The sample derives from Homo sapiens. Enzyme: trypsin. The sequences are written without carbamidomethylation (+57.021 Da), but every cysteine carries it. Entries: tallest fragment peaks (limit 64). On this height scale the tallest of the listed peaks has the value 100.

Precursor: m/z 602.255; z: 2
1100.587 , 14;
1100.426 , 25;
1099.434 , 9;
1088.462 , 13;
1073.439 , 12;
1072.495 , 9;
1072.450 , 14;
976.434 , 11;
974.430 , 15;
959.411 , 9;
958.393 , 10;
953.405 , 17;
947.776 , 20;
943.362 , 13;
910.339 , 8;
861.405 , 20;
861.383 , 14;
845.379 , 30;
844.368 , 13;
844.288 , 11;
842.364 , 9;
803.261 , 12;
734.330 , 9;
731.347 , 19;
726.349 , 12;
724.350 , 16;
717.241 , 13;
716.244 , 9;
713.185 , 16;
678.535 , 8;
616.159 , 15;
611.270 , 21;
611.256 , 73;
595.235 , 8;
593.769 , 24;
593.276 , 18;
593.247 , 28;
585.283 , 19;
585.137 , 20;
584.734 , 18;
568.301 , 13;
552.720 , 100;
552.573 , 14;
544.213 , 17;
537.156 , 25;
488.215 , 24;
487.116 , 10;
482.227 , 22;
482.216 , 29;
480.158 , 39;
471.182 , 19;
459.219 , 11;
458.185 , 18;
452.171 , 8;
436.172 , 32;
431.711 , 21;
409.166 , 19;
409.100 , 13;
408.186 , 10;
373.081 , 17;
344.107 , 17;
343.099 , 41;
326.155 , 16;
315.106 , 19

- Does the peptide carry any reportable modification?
  Yes. The peptide carries the following: phosphorylation on Y2.

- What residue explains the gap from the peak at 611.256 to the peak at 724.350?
  They sit 113.094 apart, and that matches leucine or isoleucine (L/I) (residue mass 113.084).

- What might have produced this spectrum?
  VY(+79.97)HIECFR (99%)

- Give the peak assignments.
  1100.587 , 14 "?";
1100.426 , 25 "?";
1099.434 , 9 "?";
1088.462 , 13 "?";
1073.439 , 12 "?";
1072.495 , 9 "?";
1072.450 , 14 "?";
976.434 , 11 "?";
974.430 , 15 "?";
959.411 , 9 "?";
958.393 , 10 "?";
953.405 , 17 "?";
947.776 , 20 "?";
943.362 , 13 "?";
910.339 , 8 "?";
861.405 , 20 "y6";
861.383 , 14 "?";
845.379 , 30 "?";
844.368 , 13 "y6-17";
844.288 , 11 "?";
842.364 , 9 "?";
803.261 , 12 "?";
734.330 , 9 "?";
731.347 , 19 "?";
726.349 , 12 "?";
724.350 , 16 "y5";
717.241 , 13 "?";
716.244 , 9 "?";
713.185 , 16 "?";
678.535 , 8 "?";
616.159 , 15 "?";
611.270 , 21 "?";
611.256 , 73 "y4";
595.235 , 8 "?";
593.769 , 24 "?";
593.276 , 18 "?";
593.247 , 28 "b4";
585.283 , 19 "?";
585.137 , 20 "?";
584.734 , 18 "?";
568.301 , 13 "?";
552.720 , 100 "y7^2+";
552.573 , 14 "?";
544.213 , 17 "y7-17^2+";
537.156 , 25 "?";
488.215 , 24 "?";
487.116 , 10 "?";
482.227 , 22 "?";
482.216 , 29 "y3";
480.158 , 39 "b3";
471.182 , 19 "?";
459.219 , 11 "?";
458.185 , 18 "?";
452.171 , 8 "a3";
436.172 , 32 "?";
431.711 , 21 "?";
409.166 , 19 "?";
409.100 , 13 "?";
408.186 , 10 "?";
373.081 , 17 "?";
344.107 , 17 "?";
343.099 , 41 "b2";
326.155 , 16 "?";
315.106 , 19 "a2"

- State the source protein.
  Insulin gene enhancer protein ISL-1 (ISL1, P61371), residues 99 to 106; number of other genes with the same peptide: 1.

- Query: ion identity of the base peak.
  The annotation at m/z 552.720 is y7^2+, which stands for the last 7 residues (YHIECFR), charge 2+.

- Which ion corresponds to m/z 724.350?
  What appears at m/z 724.350 is y5, namely the last 5 residues (IECFR), charge 1+.